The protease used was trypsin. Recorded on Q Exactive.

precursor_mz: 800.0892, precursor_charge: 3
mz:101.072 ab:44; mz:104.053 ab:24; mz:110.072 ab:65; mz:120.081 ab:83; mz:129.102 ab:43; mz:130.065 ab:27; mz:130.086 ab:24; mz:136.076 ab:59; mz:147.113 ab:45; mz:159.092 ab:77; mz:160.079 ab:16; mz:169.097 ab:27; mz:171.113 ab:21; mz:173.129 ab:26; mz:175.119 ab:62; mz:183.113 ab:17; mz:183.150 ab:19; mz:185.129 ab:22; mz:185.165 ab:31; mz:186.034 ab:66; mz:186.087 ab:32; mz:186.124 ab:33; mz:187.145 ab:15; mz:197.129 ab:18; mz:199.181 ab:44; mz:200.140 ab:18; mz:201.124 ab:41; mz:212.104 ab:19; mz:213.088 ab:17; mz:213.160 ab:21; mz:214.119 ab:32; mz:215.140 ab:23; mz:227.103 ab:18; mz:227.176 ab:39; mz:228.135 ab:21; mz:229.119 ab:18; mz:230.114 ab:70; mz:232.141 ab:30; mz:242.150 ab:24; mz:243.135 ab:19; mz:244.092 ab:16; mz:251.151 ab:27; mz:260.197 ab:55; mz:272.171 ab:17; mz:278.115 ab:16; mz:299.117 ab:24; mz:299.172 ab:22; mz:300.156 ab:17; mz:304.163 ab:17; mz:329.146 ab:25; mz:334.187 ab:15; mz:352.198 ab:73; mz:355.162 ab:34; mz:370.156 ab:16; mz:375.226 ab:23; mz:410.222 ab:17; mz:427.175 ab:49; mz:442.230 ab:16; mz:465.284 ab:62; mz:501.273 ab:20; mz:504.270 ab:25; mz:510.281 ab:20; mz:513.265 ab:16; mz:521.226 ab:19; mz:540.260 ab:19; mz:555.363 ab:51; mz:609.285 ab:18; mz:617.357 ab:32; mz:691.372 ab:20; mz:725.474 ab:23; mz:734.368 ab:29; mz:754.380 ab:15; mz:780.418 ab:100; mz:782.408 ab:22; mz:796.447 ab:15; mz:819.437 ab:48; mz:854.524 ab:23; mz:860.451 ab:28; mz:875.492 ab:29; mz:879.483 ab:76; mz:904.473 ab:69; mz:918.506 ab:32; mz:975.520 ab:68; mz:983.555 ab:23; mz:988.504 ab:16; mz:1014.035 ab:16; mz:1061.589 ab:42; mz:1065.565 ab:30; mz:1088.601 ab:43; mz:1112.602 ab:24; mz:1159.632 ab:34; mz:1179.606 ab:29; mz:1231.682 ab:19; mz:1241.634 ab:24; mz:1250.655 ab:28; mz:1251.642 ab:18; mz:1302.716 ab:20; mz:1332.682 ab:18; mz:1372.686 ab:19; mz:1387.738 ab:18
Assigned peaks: {"y6": 780.418, "W immonium": 159.092, "y7": 879.483, "b3": 352.198, "H immonium": 110.072, "b4": 465.284, "Y immonium": 136.076, "y2": 260.197, "b7": 819.437, "y1": 147.113, "Q immonium": 101.072, "y1-H2O": 129.102, "internal PEQ": 355.162, "y5": 617.357, "b8": 918.506, "y8": 1065.565, "y9": 1179.606, "y10": 1250.655, "y4": 504.270, "y1-NH3": 130.086, "y3": 375.226, "b2": 215.140, "b6": 691.372, "b9++": 510.281, "b9-H2O++": 501.273, "internal YLED": 521.226, "b12": 1332.682, "b2-H2O": 197.129, "b7++": 410.222, "a2": 187.145, "b3-H2O": 334.187}
Possible peptides:
1. LTHLPEQVTQANWVYLEDLK at M+1	0.90
Elemental formula: C110H169N27O33; Theoretical neutral mass: 2396.2376 Da
Probably co-isolated: NVDLALAGITITDER, charge 2, m/z 800.93; its peaks: y1 175.119, b2 214.119, y2 304.163, b3 329.146, b4 442.230, b5 513.265, y6 734.368, y8 904.473, y10 1088.601, y11 1159.632, y13 1387.738